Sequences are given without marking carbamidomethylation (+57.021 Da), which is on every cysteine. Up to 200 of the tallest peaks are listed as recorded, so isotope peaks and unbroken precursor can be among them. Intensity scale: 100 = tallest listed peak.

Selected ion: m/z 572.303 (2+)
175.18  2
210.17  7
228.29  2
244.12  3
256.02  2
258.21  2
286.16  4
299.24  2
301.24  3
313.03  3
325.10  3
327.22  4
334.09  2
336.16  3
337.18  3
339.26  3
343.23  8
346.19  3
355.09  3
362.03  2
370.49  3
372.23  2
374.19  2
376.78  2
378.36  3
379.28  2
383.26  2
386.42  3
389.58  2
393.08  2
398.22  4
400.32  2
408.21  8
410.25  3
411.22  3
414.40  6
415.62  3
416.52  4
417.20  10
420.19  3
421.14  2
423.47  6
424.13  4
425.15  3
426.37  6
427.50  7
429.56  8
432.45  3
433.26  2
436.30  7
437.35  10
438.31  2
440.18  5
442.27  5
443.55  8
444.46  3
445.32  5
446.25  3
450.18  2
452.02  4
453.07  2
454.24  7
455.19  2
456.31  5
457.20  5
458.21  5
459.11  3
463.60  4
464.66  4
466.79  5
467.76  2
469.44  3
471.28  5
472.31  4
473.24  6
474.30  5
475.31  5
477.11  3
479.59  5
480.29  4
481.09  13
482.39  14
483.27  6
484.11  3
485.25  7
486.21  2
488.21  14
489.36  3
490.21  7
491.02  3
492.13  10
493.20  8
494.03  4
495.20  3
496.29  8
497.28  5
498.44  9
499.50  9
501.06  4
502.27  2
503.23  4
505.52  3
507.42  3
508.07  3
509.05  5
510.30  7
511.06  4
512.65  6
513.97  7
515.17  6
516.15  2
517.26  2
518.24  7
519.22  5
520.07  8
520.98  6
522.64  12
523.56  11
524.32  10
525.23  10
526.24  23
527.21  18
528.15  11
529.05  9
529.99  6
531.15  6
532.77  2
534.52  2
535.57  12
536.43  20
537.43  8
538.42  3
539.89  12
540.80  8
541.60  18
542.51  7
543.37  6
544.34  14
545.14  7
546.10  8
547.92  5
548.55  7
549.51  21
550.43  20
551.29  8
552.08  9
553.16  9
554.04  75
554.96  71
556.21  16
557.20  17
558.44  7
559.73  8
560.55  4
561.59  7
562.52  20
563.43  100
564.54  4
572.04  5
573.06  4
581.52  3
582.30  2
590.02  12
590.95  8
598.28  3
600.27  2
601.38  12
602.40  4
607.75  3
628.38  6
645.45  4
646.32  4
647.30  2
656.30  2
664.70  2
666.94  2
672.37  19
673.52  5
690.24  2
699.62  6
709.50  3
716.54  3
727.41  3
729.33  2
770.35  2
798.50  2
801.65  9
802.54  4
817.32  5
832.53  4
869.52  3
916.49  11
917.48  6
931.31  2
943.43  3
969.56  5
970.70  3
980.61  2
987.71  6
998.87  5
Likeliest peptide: EAIDLGQELR (0.45); alternatively none of these (0.55)
Assigned peaks:
175.18: y1+
417.20: y3+
563.43: precursor-H2O++
727.41: b7+
969.56: b9+
970.70: b9+ iso1

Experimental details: Sample origin: Homo sapiens. Recorded for this sample: strain: HEK293T; material: cells; genotype: transient expression of SFB-tagged CTCF; treatment: untreated; dose: 0 Gy; extract: SFB tandem affinity pull-down (streptavidin, S-protein), in-gel trypsin digest. enzyme=trypsin. Acquisition: CID on Orbitrap Fusion Lumos. Fragments were measured at unit resolution, so match them within 0.5 m/z.